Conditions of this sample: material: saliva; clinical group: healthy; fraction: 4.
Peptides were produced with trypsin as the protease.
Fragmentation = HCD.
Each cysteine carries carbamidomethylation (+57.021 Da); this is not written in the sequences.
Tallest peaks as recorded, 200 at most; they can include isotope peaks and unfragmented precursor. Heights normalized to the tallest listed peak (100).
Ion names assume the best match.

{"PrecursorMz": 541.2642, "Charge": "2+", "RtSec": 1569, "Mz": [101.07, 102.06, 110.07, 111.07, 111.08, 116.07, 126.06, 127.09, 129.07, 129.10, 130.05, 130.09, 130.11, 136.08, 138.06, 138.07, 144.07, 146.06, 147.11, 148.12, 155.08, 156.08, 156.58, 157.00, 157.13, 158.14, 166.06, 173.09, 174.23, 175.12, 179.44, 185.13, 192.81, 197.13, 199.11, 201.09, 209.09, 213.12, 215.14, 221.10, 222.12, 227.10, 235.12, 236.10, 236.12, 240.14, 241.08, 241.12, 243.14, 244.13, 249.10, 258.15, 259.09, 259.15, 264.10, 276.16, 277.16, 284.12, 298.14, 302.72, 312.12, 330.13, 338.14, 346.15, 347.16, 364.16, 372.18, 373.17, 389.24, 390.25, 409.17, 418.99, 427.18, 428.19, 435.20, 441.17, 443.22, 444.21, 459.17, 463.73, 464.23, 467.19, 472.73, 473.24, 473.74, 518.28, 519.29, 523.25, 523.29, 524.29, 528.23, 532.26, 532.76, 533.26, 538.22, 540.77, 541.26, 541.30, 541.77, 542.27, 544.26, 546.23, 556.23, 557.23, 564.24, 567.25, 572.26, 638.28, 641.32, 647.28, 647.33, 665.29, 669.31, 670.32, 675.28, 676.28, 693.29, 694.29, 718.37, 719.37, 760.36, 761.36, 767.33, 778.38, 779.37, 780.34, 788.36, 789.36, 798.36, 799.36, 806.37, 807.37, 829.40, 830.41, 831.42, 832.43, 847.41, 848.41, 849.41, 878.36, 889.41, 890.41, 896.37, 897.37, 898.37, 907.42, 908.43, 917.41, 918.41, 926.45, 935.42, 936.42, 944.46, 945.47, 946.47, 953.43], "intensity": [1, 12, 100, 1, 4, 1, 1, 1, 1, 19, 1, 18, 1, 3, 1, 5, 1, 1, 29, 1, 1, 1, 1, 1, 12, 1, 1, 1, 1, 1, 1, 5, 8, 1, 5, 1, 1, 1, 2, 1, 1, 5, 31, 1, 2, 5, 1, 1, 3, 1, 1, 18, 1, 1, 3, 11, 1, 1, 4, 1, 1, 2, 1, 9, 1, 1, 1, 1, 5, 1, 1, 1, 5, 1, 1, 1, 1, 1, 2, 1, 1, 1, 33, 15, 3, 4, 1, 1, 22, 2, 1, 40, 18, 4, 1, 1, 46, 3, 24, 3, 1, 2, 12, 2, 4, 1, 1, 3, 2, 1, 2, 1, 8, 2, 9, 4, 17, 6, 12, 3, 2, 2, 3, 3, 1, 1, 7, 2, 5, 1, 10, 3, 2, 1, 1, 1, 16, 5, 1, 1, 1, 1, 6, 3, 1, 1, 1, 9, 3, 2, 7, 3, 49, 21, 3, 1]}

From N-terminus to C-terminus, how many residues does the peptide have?
It has 9 residues.

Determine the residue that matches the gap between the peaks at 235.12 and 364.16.
A residue mass of 129.04, that of glutamine (Q) with deamidation, matches the observed gap of 129.04.

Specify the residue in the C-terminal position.
The residue is lysine (K).

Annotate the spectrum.
- 147.11: y1 +K
- 276.16: y2 +E
- 389.24: y3 +I
- 518.28: y4 +E
- 647.33: y5 +E
- 718.37: y6 +A
- 847.41: y7 +Q[Deamidated]
- 944.46: y8 +P
- 472.73: y8++
- 235.12: b2 +HP
- 364.16: b3 +Q[Deamidated]
- 435.20: b4 +A
- 564.24: b5 +E
- 693.29: b6 +E
- 806.37: b7 +I
- 935.42: b8 +E
- 129.10: y1-H2O
- 130.09: y1-NH3
- 258.15: y2-H2O
- 829.40: y7-H2O
- 926.45: y8-H2O
- 463.73: y8-H2O++
- 346.15: b3-H2O
- 546.23: b5-H2O
- 675.28: b6-H2O
- 338.14: b6-H2O++
- 788.36: b7-H2O
- 917.41: b8-H2O
- 665.29: a6
- 778.38: a7
- 907.42: a8
- 532.26: precursor-H2O++
- 541.26: precursor++
- 173.09: int. Q[Deamidated]A-CO
- 199.11: int. PQ[Deamidated]-CO
- 201.09: int. Q[Deamidated]A
- 215.14: int. EI-CO
- 227.10: int. PQ[Deamidated]
- 241.08: int. EE-H2O
- 243.14: int. EI
- 259.09: int. EE
- 298.14: int. PQ[Deamidated]A
- 312.12: int. Q[Deamidated]AE-H2O
- 330.13: int. Q[Deamidated]AE
- 372.18: int. EEI
- 427.18: int. PQ[Deamidated]AE
- 443.22: int. AEEI
- 459.17: int. Q[Deamidated]AEE
- 556.23: int. PQ[Deamidated]AEE
- 669.31: int. PQ[Deamidated]AEEI
- 102.06: imm. E
- 110.07: imm. H
- 111.08: imm. H iso1
- 130.11: y1-H2O iso1
- 148.12: y1 iso1
- 236.12: b2 iso1
- 259.15: y2-H2O iso1
- 277.16: y2 iso1
- 347.16: b3-H2O iso1
- 390.25: y3 iso1
- 428.19: int. PQ[Deamidated]AE iso1
- 464.23: y8-H2O++ iso1
- 473.24: y8++ iso1
- 473.74: y8++ iso2
- 519.29: y4 iso1
- 532.76: precursor-H2O++ iso1
- 533.26: precursor-H2O++ iso2
- 541.77: precursor++ iso1
- 542.27: precursor++ iso2
- 557.23: int. PQ[Deamidated]AEE iso1
- 670.32: int. PQ[Deamidated]AEEI iso1
- 676.28: b6-H2O iso1
- 694.29: b6 iso1
- 719.37: y6 iso1
- 789.36: b7-H2O iso1
- 807.37: b7 iso1
- 830.41: y7-H2O iso1
- 848.41: y7 iso1
- 849.41: y7 iso2
- 918.41: b8-H2O iso1
- 936.42: b8 iso1
- 945.47: y8 iso1
- 946.47: y8 iso2

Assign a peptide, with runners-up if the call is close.
HPQ[Deamidated]AEEIEK [confident, 99%]